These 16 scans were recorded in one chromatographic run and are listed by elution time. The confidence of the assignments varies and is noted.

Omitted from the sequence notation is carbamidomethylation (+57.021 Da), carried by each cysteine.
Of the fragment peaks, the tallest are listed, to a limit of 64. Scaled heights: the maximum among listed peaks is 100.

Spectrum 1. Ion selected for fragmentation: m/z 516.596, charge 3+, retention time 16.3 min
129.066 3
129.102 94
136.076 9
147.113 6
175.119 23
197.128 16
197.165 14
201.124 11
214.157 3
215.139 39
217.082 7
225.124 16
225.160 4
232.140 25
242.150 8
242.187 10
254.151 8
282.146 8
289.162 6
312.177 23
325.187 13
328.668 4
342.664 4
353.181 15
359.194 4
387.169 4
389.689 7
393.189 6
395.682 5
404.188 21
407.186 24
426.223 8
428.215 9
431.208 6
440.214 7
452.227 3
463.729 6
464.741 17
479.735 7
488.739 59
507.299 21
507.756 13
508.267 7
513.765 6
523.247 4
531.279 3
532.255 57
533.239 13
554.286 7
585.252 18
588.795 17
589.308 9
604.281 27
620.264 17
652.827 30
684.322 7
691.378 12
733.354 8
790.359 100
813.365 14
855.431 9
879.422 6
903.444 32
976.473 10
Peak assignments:
488.739 y9 2+
532.255 y10 2+
215.139 a2
652.827 y13 2+
232.140 y2
175.119 y1
588.795 y11 2+
225.124 b2-H2O
353.181 b4-H2O
976.473 y9
426.223 y4
282.146 b3-H2O
242.150 int. LGA
440.214 y8 2+
389.689 y7 2+
479.735 y9-H2O 2+
879.422 y8
289.162 y3
431.208 y8-H2O 2+
523.247 y10-H2O 2+
Interpretation: ELGALSPTSHQHGGR picked at isotope +1
Confidence: 0.99
Matched intensity: 35%; Observed mass: 1546.766 Da (M+1 peak)

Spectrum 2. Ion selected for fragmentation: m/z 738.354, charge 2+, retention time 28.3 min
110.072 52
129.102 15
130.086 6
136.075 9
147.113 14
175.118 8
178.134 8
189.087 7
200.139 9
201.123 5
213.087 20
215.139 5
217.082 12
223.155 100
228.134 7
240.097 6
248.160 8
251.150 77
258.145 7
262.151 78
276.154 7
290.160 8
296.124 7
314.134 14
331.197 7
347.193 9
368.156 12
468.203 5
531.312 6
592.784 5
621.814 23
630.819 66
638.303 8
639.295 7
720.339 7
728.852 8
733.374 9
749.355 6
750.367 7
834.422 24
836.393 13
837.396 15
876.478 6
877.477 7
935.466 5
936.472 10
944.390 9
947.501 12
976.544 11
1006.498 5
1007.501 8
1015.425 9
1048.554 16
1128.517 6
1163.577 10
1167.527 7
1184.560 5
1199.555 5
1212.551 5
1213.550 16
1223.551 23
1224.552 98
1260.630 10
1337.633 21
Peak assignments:
223.155 a2
1224.552 y12 isotope
262.151 y2
251.150 b2
110.072 imm H
1223.551 y12
1213.550 b12 isotope
837.396 y8 isotope
836.393 y8
936.472 y9 isotope
290.160 b3-H2O
638.303 b6
175.118 y1
1007.501 y10 isotope
258.145 int. AVS
749.355 y7
1006.498 y10
935.466 y9
1184.560 a12
1212.551 b12
468.203 b4
Interpretation: HIGCAVSGLMADSR picked at isotope +2
Confidence: 0.99
Matched intensity: 54%; Observed mass: 1474.693 Da (M+2 peak)

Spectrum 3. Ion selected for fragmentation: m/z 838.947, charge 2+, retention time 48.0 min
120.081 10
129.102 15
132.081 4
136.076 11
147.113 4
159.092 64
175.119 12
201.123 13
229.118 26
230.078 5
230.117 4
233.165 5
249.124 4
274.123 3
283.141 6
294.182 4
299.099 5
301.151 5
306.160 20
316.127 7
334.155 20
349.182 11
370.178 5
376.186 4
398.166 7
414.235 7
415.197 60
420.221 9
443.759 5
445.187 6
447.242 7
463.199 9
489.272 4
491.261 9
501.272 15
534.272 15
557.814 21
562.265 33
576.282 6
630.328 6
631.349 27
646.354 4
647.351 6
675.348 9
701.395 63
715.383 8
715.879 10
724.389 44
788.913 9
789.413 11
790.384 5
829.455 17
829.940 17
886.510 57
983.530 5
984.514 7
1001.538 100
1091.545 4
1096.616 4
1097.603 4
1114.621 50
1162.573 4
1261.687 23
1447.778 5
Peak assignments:
1001.538 y10
159.092 imm W
701.395 y7
415.197 b3
886.510 y9
1114.621 y11
724.389 y13 2+
562.265 b4
631.349 y12 2+
229.118 b2
1261.687 y12
557.814 y11 2+
306.160 int. WF-CO
334.155 int. WF
501.272 y10 2+
534.272 a4
201.123 a2
175.119 y1
349.182 y3
789.413 y14 2+ isotope
120.081 imm F
715.879 y13-NH3 2+
420.221 y4
491.261 y5
788.913 y14 2+
463.199 int. EWF
675.348 b5
715.383 y13-H2O 2+
414.235 int. LN[Deamidated]GK
984.514 y10-NH3
316.127 int. EW
447.242 int. WFL
445.187 int. EWF-H2O
647.351 a5
576.282 int. EWFL
1447.778 y13
983.530 y10-H2O
790.384 b6
301.151 int. N[Deamidated]GK
443.759 y9 2+
1096.616 y11-H2O
376.186 int. FLN[Deamidated]
1097.603 y11-NH3
Interpretation: VEWFLN[Deamidated]GKPLAASSR picked at isotope +1
Confidence: 0.90
Matched intensity: 86%; Observed mass: 1675.879 Da (M+1 peak)

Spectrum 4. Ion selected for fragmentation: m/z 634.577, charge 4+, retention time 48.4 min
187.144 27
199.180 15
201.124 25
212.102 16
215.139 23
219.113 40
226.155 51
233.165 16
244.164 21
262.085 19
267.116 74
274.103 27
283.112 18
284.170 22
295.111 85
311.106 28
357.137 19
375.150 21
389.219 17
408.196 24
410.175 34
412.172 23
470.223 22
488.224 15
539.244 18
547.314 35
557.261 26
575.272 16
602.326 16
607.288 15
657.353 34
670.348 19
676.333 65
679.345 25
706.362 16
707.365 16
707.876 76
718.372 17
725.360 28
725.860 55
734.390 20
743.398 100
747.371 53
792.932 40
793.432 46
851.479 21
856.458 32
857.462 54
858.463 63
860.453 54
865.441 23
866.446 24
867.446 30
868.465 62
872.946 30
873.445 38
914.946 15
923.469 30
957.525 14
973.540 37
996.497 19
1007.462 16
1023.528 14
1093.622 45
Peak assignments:
743.398 y13 2+
707.876 y12 2+
868.465 y7
793.432 y14 2+ isotope
1093.622 y9
792.932 y14 2+
873.445 y15 2+ isotope
547.314 y9 2+
657.353 y11 2+
872.946 y15 2+
923.469 y16 2+
274.103 b3
557.261 b6-H2O
284.170 y2
470.223 b5-H2O
375.150 b4
734.390 y13-H2O 2+
670.348 b7-H2O
357.137 b4-H2O
389.219 int. YPK
575.272 b6
914.946 y16-NH3 2+
1023.528 y18 2+
Interpretation: SGETLSLTCVATGYPKPTISWHK picked at isotope +2
Confidence: 0.99
Matched intensity: 38%; Observed mass: 2534.279 Da (M+2 peak)

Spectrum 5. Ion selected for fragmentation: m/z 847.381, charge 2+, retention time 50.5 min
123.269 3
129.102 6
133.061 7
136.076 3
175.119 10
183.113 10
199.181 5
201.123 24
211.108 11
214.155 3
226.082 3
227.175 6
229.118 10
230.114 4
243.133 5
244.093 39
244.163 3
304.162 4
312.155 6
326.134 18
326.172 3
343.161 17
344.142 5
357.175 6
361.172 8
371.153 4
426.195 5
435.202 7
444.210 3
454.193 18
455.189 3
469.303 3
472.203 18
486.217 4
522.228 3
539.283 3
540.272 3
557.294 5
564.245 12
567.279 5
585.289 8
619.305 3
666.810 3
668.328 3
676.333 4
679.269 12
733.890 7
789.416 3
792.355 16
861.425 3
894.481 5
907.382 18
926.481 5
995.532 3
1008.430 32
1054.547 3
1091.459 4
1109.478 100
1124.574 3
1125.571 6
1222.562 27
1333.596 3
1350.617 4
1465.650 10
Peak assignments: no assignments
Interpretation: none found
Observed mass: 1692.747 Da

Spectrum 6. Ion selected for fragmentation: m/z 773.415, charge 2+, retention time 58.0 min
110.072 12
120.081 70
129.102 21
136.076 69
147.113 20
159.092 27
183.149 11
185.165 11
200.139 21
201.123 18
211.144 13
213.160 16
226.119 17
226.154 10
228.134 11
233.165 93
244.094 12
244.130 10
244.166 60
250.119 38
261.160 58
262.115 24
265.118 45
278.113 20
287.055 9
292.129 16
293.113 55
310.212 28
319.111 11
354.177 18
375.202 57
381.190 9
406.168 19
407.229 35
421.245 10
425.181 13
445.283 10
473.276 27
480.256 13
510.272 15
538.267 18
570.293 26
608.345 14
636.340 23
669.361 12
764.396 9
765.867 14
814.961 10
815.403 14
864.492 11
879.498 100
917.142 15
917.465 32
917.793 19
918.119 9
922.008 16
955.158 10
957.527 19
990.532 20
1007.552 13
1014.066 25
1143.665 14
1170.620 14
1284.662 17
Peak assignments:
879.498 y7
233.165 a2
120.081 imm F
136.076 imm Y
244.166 y2
261.160 b2
375.202 b3
250.119 int. NY-CO
407.229 y3
310.212 int. PIV
473.276 int. PIVY
570.293 y4
636.340 int. PIVYY
129.102 y1-H2O
990.532 y8-NH3
278.113 int. NY
147.113 y1
957.527 b8-H2O
538.267 b4
1284.662 y10
226.119 int. QP
213.160 int. IV
292.129 int. YQ
510.272 a4
1170.620 y9
211.144 int. PI
1007.552 y8
425.181 int. FNY
669.361 y5
185.165 int. IV-CO
183.149 int. PI-CO
226.154 y2-H2O
764.396 precursor-NH3 2+
Interpretation: LFNYQPIVYYPK picked at isotope +1
Confidence: 0.99
Matched intensity: 65%; Observed mass: 1544.815 Da (M+1 peak)

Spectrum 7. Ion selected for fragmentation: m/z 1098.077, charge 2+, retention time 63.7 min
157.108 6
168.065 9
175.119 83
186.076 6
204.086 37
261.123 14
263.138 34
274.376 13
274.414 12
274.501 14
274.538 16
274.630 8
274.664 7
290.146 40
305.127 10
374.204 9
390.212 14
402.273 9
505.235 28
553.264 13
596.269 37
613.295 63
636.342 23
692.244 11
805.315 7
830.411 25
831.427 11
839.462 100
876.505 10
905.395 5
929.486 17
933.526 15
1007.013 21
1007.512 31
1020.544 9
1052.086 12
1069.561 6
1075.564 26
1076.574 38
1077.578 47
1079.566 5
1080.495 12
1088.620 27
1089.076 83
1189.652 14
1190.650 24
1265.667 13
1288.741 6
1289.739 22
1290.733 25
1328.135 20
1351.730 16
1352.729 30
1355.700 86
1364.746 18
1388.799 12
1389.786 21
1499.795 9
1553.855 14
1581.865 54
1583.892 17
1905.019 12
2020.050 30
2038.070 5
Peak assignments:
839.462 y7
1355.700 b12
175.119 y1
1089.076 precursor-NH3 2+
613.295 y5
1581.865 b14
290.146 y2
596.269 y5-NH3
2020.050 b18
830.411 b7
1364.746 y12
929.486 b8
1265.667 y11
1905.019 b17
157.108 y1-H2O
2038.070 y18
Interpretation: RGICTLEVPTIDLIPPEDR picked at isotope +1
Confidence: 0.90
Matched intensity: 46%; Observed mass: 2194.139 Da (M+1 peak)

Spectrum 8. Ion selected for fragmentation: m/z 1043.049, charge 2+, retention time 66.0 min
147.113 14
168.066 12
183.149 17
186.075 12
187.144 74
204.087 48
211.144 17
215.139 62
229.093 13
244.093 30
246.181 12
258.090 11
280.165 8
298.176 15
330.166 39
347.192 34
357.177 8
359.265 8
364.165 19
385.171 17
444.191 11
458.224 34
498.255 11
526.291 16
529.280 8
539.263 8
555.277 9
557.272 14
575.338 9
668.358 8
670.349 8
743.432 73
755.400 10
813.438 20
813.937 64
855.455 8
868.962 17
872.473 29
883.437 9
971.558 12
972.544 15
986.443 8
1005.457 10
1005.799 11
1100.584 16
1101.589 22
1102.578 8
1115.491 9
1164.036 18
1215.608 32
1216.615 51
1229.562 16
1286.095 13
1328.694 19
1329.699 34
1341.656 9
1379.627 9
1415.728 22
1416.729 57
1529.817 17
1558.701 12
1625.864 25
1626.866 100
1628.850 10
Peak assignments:
1626.866 y15 isotope
187.144 a2
743.432 y7
813.937 y15 2+ isotope
215.139 b2
1416.729 y13 isotope
1216.615 y11 isotope
330.166 b3
1329.699 y12 isotope
458.224 b4
1215.608 y11
872.473 y8
1625.864 y15
1101.589 y10 isotope
1415.728 y13
813.438 y15 2+
1328.694 y12
385.171 int. EPAS
526.291 int. PLSLD
1100.584 y10
298.176 int. PLS
147.113 y1
246.181 y2
498.255 int. PASEI
755.400 b7
575.338 y5
555.277 b5
357.177 int. LDQ
359.265 y3
280.165 int. PLS-H2O
668.358 b6
Interpretation: TLDQPLSLDEVEPASEIVK picked at isotope +2
Confidence: 0.99
Matched intensity: 66%; Observed mass: 2084.083 Da (M+2 peak)

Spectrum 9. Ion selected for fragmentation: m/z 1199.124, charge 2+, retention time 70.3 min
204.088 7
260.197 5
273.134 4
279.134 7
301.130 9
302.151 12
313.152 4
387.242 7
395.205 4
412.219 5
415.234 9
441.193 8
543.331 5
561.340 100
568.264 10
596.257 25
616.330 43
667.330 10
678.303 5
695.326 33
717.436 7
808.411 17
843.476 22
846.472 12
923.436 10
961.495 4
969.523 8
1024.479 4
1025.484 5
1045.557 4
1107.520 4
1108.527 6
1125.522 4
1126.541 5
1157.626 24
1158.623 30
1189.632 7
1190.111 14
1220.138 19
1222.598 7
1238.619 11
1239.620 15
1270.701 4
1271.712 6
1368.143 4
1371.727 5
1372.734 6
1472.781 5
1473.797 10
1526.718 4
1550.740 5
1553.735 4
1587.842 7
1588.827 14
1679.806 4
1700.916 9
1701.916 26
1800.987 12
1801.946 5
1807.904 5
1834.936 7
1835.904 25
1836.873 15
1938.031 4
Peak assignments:
561.340 y5
695.326 b6
1158.623 y11 isotope
1701.916 y16 isotope
596.257 b5
1157.626 y11
808.411 b7
1239.620 b11 isotope
846.472 y8
302.151 int. PGF
1238.619 b11
1473.797 y14 isotope
568.264 a5
923.436 b8
667.330 a6
301.130 b2
415.234 int. PGFL
1700.916 y16
441.193 b4-H2O
717.436 y7
1587.842 y15
1108.527 b10-H2O isotope
1271.712 y12 isotope
1472.781 y14
260.197 y2
678.303 b6-NH3
1025.484 b9 isotope
961.495 y9
1107.520 b10-H2O
1024.479 b9
1270.701 y12
1125.522 b10
395.205 int. SAHV
273.134 a2
Interpretation: NWSAHVIDTTLPVDEGVPGFLK picked at isotope +2
Confidence: 0.99
Matched intensity: 62%; Observed mass: 2396.233 Da (M+2 peak)

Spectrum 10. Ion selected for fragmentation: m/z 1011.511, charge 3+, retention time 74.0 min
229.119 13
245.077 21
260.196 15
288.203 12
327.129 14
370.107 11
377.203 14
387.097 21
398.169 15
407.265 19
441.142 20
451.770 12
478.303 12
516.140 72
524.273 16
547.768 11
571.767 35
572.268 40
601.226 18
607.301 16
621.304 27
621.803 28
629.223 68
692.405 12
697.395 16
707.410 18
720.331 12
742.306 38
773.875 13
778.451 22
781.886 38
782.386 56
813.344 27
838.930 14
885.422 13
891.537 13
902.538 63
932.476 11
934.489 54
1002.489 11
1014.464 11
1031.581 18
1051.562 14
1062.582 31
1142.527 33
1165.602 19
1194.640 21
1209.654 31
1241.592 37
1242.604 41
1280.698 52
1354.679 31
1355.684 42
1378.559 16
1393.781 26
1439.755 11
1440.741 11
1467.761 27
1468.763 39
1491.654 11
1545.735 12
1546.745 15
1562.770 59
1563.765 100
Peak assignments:
1563.765 y14 isotope
1562.770 y14
782.386 y14 2+ isotope
1355.684 b11 isotope
1242.604 b10 isotope
572.268 b9 2+ isotope
1468.763 b12 isotope
781.886 y14 2+
1241.592 b10
571.767 b9 2+
1142.527 b9
1354.679 b11
621.803 b10 2+ isotope
1467.761 b12
621.304 b10 2+
778.451 y7
407.265 y3
1165.602 y10
707.410 y6
260.196 y2
1546.745 y14-NH3 isotope
398.169 int. PDNA
1051.562 y9
327.129 int. PDN
891.537 y8
885.422 b7
478.303 y4
720.331 int. PHEVEQ
1545.735 y14-NH3
1014.464 b8
Interpretation: FFQPHEVEQVLLPDNANCLATQAFLK picked at isotope +3
Confidence: 0.75
Not ruled out: FFQPHEVEQVLLPDN[Deamidated]ANCLATQAFLK picked at isotope +2 (confidence 0.20)
A deamidated peptide is hard to tell from a heavier isotope of the unmodified one.
Observed mass: 3031.511 Da (M+3 peak)

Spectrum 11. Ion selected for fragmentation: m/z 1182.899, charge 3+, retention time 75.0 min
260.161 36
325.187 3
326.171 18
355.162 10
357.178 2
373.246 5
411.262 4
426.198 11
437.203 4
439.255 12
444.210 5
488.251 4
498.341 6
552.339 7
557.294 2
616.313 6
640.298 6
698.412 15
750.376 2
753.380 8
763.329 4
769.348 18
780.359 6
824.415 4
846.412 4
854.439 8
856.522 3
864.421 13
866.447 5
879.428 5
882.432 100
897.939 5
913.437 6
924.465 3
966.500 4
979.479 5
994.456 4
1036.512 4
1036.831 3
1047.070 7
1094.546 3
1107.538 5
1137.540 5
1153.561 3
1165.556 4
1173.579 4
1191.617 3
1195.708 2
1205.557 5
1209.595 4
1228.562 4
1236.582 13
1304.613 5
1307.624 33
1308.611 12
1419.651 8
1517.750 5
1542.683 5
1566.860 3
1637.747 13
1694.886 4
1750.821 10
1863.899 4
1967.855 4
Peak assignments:
882.432 b8
260.161 y2
1307.624 b12
769.348 b7
326.171 int. PEV
698.412 y6
1236.582 b11
864.421 b8-H2O
439.255 int. PEVI
426.198 int. PQEA
355.162 int. PQE
854.439 a8
552.339 int. PEVII
640.298 b6
780.359 int. PINYYE
897.939 b16 2+
1517.750 b14
1107.538 b10
373.246 y3
979.479 b9
488.251 int. PINY
325.187 int. PIN
357.178 int. NEI
750.376 b14-H2O 2+
Interpretation: HSLSTNEIPQEAPINYYEVDYAGQEPEVIIQ
Confidence: 0.90
Matched intensity: 64%; Observed mass: 3545.675 Da

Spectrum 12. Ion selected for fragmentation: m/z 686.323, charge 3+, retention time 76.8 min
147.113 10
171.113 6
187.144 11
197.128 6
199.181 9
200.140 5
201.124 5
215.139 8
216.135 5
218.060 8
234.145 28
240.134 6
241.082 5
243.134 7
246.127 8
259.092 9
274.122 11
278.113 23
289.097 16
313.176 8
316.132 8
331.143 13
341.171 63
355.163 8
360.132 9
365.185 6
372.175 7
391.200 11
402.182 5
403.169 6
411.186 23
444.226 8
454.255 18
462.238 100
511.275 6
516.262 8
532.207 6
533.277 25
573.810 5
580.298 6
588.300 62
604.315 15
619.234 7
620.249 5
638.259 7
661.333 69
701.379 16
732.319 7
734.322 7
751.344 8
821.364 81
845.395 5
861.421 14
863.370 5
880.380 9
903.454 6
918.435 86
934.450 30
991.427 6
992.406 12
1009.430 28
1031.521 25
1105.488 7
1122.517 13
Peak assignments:
462.238 y4
821.364 y8
661.333 y7
934.450 y9
1009.430 b8
234.145 y2
533.277 y5
278.113 b2
411.186 y8 2+
289.097 int. CGA
604.315 y6
331.143 int. ICG
1122.517 b9
992.406 b8-NH3
274.122 int. CI
391.200 b3
147.113 y1
259.092 int. EE
360.132 int. CGAA
880.380 b7
316.132 int. PMS
751.344 b6
218.060 int. CG
444.226 y4-H2O
246.127 int. CI-CO
215.139 int. IE-CO
372.175 int. IEE
1105.488 b9-NH3
243.134 int. IE
734.322 b6-NH3
638.259 b5
240.134 int. AAP
532.207 int. CIEE
991.427 b8-H2O
365.185 y3
620.249 b5-H2O
216.135 y2-H2O
402.182 y8-H2O 2+
201.124 int. LS
241.082 int. EE-H2O
Interpretation: YNLSCIEEIICGAAPMSK picked at isotope +1
Confidence: 0.99
Matched intensity: 63%; Observed mass: 2055.947 Da (M+1 peak)

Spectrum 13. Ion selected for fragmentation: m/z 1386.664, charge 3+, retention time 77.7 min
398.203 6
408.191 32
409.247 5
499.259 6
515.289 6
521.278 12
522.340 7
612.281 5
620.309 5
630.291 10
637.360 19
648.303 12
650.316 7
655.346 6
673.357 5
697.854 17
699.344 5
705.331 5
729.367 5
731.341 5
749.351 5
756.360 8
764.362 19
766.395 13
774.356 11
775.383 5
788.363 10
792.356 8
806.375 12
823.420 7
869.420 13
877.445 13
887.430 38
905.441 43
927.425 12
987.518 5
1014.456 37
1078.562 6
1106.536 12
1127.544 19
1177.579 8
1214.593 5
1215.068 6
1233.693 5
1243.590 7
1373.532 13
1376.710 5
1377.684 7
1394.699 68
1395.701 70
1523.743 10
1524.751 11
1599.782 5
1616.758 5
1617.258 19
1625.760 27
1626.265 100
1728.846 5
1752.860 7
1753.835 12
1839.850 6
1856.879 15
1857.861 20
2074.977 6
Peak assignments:
1626.265 y30 2+
1395.701 y12 isotope
1394.699 y12
905.441 b10
887.430 b10-H2O
1014.456 y8
408.191 y3
1617.258 y30-H2O 2+
1127.544 y9
637.360 int. PPLTID
764.362 y6
697.854 y12 2+
877.445 a10
648.303 b7
927.425 y7
1753.835 y15
806.375 b9
521.278 y4
1524.751 y13 isotope
630.291 b7-H2O
788.363 b9-H2O
1523.743 y13
1377.684 y12-NH3
650.316 y5
1215.068 y22 2+
2074.977 y18
731.341 b8-H2O
749.351 b8
620.309 a7
409.247 int. PPLT
Interpretation: MTSASGITGVPPLTIDEGPGEAGTYTQ[Deamidated]EPGLLSYNEICTK picked at isotope +2
Confidence: 0.90
Matched intensity: 70%; Observed mass: 4156.970 Da (M+2 peak)

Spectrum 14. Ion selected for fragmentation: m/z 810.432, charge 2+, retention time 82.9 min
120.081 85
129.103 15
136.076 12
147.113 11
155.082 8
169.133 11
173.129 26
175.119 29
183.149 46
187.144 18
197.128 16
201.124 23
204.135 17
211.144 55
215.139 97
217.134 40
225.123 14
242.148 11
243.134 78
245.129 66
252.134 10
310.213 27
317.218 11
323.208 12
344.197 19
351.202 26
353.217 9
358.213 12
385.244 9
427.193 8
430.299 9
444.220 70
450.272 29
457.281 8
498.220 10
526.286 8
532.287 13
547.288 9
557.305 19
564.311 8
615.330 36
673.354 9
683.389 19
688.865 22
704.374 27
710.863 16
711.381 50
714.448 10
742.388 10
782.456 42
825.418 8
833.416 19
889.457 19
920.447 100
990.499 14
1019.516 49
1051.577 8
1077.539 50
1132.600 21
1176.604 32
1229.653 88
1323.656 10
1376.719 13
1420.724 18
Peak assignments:
920.447 y8
215.139 a2
1229.653 y11
120.081 imm F
243.134 b2
444.220 y4
245.129 int. FP
211.144 int. PL
1019.516 y9
183.149 int. PL-CO
217.134 int. FP-CO
615.330 y11 2+
175.119 y1
704.374 y6
310.213 int. PLV
688.865 y12 2+
1132.600 y10
833.416 y7
557.305 y5
225.123 b2-H2O
1376.719 y12
358.213 int. IFP
673.354 int. PLVSEF
155.082 int. PG
526.286 int. PLVSE
427.193 y4-NH3
457.281 int. FPLV
Interpretation: EIFPLVSEFLPGDR picked at isotope +1
Confidence: 0.99
Matched intensity: 62%; Observed mass: 1618.849 Da (M+1 peak)

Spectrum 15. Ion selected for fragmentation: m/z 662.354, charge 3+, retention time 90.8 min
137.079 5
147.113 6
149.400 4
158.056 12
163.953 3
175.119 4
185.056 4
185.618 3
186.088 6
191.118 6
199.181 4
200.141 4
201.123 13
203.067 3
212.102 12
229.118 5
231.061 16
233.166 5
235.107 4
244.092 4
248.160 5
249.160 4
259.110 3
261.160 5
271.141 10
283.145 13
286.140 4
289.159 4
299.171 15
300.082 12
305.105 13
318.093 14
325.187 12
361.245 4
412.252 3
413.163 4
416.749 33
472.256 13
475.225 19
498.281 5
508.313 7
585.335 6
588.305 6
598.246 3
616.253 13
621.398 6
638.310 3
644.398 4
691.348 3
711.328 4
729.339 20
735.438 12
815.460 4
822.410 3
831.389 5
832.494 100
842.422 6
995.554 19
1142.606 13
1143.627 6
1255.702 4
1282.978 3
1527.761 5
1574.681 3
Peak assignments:
832.494 y7
416.749 y7 2+
729.339 b7
995.554 y8
231.061 b2
299.171 int. IQG
318.093 b3
201.123 int. SI
472.256 int. PNLF
616.253 b6
212.102 int. PN
300.082 b3-H2O
325.187 int. PNL
735.438 y6
508.313 y4
147.113 y1
621.398 y5
585.335 y15 3+
842.422 b8
186.088 int. QG
261.160 int. IF
233.166 int. IF-CO
248.160 y2
498.281 y8 2+
815.460 y7-NH3
711.328 b7-H2O
1255.702 y10
361.245 y3
413.163 b4-H2O
598.246 b6-H2O
203.067 a2
412.252 int. IQGL
Interpretation: DDSIQGLIFYPNLFLTK picked at isotope +1
Confidence: 0.99
Matched intensity: 68%; Observed mass: 1984.040 Da (M+1 peak)

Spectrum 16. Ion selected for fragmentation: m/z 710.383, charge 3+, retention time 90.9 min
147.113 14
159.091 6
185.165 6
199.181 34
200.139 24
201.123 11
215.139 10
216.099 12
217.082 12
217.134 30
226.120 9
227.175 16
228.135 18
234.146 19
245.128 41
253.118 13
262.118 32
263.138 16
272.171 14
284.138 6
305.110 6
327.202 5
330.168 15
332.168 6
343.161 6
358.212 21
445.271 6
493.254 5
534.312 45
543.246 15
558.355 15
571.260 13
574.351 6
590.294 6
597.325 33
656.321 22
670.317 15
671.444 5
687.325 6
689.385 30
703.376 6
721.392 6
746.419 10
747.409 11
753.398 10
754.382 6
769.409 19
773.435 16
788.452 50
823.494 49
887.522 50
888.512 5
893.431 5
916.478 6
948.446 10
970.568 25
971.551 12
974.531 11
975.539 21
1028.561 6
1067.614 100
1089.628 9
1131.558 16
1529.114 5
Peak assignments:
1067.614 y9
823.494 y7
534.312 y9 2+
597.325 y5
970.568 y8
358.212 int. IPF
234.146 y2
147.113 y1
948.446 b9
343.161 int. NDL
721.392 int. PFLISY
687.325 b7
Interpretation: GSTNDLVFNIPFLISYISK picked at isotope +1
Confidence: 0.90
Matched intensity: 31%; Observed mass: 2128.127 Da (M+1 peak)

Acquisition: Sample origin: Psylliodes chrysocephalus. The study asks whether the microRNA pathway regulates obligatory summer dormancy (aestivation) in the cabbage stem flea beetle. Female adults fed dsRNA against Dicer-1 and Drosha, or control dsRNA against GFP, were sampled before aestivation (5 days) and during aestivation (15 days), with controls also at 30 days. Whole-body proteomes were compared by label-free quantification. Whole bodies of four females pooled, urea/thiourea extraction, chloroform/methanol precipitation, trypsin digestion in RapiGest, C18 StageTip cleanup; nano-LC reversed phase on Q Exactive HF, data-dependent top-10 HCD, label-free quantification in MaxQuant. Digestion of the proteins employed trypsin. Fragmentation = HCD.